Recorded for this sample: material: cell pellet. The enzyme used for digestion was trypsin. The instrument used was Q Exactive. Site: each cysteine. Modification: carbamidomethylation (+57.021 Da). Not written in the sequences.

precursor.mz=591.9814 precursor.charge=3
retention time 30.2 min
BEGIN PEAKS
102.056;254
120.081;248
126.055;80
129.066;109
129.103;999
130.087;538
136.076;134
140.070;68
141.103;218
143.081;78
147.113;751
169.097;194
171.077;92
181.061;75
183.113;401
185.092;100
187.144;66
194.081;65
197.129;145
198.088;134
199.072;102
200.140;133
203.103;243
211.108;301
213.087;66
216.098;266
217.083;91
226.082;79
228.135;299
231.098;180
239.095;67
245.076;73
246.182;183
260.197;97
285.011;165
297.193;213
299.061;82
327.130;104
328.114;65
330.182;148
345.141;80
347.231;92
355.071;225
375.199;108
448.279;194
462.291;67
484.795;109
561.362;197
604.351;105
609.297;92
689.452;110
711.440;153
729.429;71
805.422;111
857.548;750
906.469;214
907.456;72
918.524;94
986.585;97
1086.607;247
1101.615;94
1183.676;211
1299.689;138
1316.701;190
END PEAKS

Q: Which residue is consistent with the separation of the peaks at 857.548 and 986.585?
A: The step is 129.037; glutamate (E) has residue mass 129.043 and matches it.

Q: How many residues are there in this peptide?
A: Peptide length = 16 residues.

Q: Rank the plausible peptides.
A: LNTENTDEPAKLTTVK
Estimated confidence: secure, 99%
Competing matches: none in contention

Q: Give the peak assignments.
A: 102.056 -> immonium E | 129.103 -> y1-H2O | 130.087 -> y1-NH3 | 147.113 -> y1 | 200.140 -> a2 | 211.108 -> b2-NH3 | 228.135 -> b2 | 246.182 -> y2 | 297.193 -> int. PAK | 327.130 -> int. NTE-H2O | 345.141 -> int. NTE | 347.231 -> y3 | 448.279 -> y4 | 484.795 -> y9-H2O^2 | 561.362 -> y5 | 689.452 -> y6 | 805.422 -> b15-H2O^2 | 857.548 -> y8 | 986.585 -> y9 | 1101.615 -> y10 | 1299.689 -> y12-NH3 | 1316.701 -> y12

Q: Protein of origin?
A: Uncharacterized protein (HMPREF9195_01993, A0AA87NP83, Treponema medium), residues 142 to 157.

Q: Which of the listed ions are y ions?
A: y1, y2, y3, y4, y5, y6, y8, y9, y10 and y12.

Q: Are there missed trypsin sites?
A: Yes, 1: after K11.